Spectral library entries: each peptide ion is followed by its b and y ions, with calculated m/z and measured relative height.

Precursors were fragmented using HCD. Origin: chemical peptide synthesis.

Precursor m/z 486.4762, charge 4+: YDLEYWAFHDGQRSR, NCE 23
175.119|0.005 (y1)
279.098|0.430 (b2)
285.811|0.016 (y7^3+)
302.170|0.113 (y5^2+)
334.834|0.038 (y8^3+)
358.513|0.063 (y9^3+)
359.683|0.043 (y6^2+)
392.182|0.047 (b3)
420.539|0.121 (y10^3+)
428.213|0.153 (y7^2+)
474.894|0.438 (y11^3+)
501.747|0.312 (y8^2+)
517.908|0.243 (y12^3+)
521.224|0.058 (b4)
537.265|0.608 (y9^2+)
555.602|1.000 (y13^3+)
593.945|0.628 (y14^3+)
603.332|0.032 (y5)
630.305|0.478 (y10^2+)
684.288|0.026 (b5)
711.837|0.652 (y11^2+)
718.359|0.007 (y6)
776.358|0.338 (y12^2+)
941.404|0.008 (b7)

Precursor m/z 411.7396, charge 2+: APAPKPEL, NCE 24
132.102|0.040 (y1)
169.097|0.273 (b2)
240.134|0.121 (b3)
261.145|0.002 (y2)
281.671|0.001 (b6^2+)
292.176|0.026 (y5^2+)
327.695|0.042 (y6^2+)
337.187|0.012 (b4)
346.192|0.015 (b7^2+)
358.197|0.102 (y3)
376.221|1.000 (y7^2+)
465.282|0.004 (b5)
486.292|0.032 (y4)
562.335|0.003 (b6)
583.345|0.394 (y5)
654.382|0.319 (y6)
691.377|0.044 (b7)
751.435|0.068 (y7)

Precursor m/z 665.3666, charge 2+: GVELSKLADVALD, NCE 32
134.045|0.075 (y1)
157.097|0.396 (b2)
247.129|1.000 (y2)
286.140|0.524 (b3)
318.166|0.111 (y3)
399.224|0.178 (b4)
457.253|0.161 (b9^2+)
486.256|0.134 (b5)
506.787|0.100 (b10^2+)
542.306|0.031 (b11^2+)
614.351|0.207 (b6)
727.435|0.261 (b7)
798.472|0.395 (b8)
844.477|0.037 (y8)
913.499|0.815 (b9)
931.509|0.135 (y9)
1012.567|0.404 (b10)
1044.594|0.057 (y10)
1083.604|0.847 (b11)

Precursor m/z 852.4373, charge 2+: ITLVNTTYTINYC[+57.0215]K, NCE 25
147.113|0.034 (y1)
215.139|0.236 (b2)
307.143|0.138 (y2)
328.223|0.270 (b3)
427.292|0.218 (b4)
470.207|0.110 (y3)
541.334|0.059 (b5)
584.250|0.276 (y4)
639.295|0.025 (y10^2+)
642.382|0.042 (b6)
688.829|0.031 (y11^2+)
697.334|0.109 (y5)
743.430|0.008 (b7)
745.371|0.063 (y12^2+)
795.895|0.032 (y13^2+)
798.381|0.228 (y6)
906.493|0.015 (b8)
961.445|0.344 (y7)
1062.492|0.396 (y8)
1163.540|0.353 (y9)
1277.583|1.000 (y10)
1376.651|0.343 (y11)
1397.731|0.008 (b12)
1489.736|0.133 (y12)
1590.783|0.018 (y13)

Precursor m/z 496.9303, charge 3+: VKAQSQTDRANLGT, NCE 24
120.066|0.442 (y1)
177.087|0.199 (y2)
228.171|0.120 (b2)
257.653|0.007 (b5^2+)
290.171|0.020 (y3)
299.208|0.015 (b3)
321.682|0.016 (b6^2+)
372.206|0.010 (b7^2+)
427.266|0.015 (b4)
488.246|0.049 (y9^2+)
507.770|0.019 (b9^2+)
514.298|0.015 (b5)
531.762|0.007 (y10^2+)
543.289|0.075 (b10^2+)
600.310|1.000 (b11^2+)
631.352|0.008 (y6)
642.357|0.015 (b6)
656.852|0.558 (b12^2+)
685.363|0.915 (b13^2+)
695.358|0.032 (y13^2+)
746.379|0.022 (y7)
847.427|0.047 (y8)
858.432|0.013 (b8)

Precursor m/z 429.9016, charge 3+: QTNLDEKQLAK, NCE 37
147.113|1.000 (y1)
218.150|0.760 (y2)
230.114|0.063 (b2)
294.197|0.062 (y5^2+)
331.234|0.463 (y3)
344.156|0.028 (b3)
358.719|0.110 (y6^2+)
415.206|0.025 (b7^2+)
416.232|0.205 (y7^2+)
457.241|0.034 (b4)
459.293|0.378 (y4)
472.774|0.079 (y8^2+)
529.796|0.032 (y9^2+)
572.267|0.021 (b5)
580.320|0.015 (y10^2+)
587.388|0.304 (y5)
716.430|0.209 (y6)
829.405|0.038 (b7)
831.457|0.310 (y7)
944.541|0.049 (y8)

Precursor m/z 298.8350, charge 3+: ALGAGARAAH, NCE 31
156.077|1.000 (y1)
185.128|0.131 (b2)
227.114|0.104 (y2)
291.659|0.171 (y6^2+)
298.151|0.044 (y3)
299.177|0.029 (b7^2+)
327.178|0.327 (y7^2+)
355.688|0.308 (y8^2+)
454.252|0.039 (y4)
525.289|0.085 (y5)
582.311|0.624 (y6)
653.348|0.073 (y7)
710.369|0.170 (y8)

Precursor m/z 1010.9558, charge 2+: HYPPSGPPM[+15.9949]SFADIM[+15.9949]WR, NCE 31
175.119|0.031 (y1)
301.130|0.288 (b2)
361.198|0.018 (y2)
508.234|0.015 (y3)
582.267|0.007 (b5)
621.318|0.092 (y4)
639.289|0.017 (b6)
691.815|0.054 (y11^2+)
720.326|0.011 (y12^2+)
736.341|0.011 (b7)
736.345|0.011 (y5)
763.842|0.009 (y13^2+)
807.382|0.014 (y6)
812.368|0.079 (y14^2+)
860.895|1.000 (y15^2+)
942.426|0.025 (y16^2+)
954.450|0.015 (y7)
1041.482|0.015 (y8)
1067.462|0.007 (b10)
1285.567|0.014 (b12)
1285.570|0.014 (y10)
1382.623|0.017 (y11)
1400.594|0.014 (b13)
1439.645|0.017 (y12)
1526.677|0.017 (y13)
1623.729|0.031 (y14)
1720.782|0.045 (y15)

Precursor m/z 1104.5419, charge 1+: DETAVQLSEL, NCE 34
245.077|0.378 (b2)
346.124|0.740 (b3)
348.177|0.072 (y3)
417.162|1.000 (b4)
516.230|0.510 (b5)
644.289|0.182 (b6)
757.373|0.177 (b7)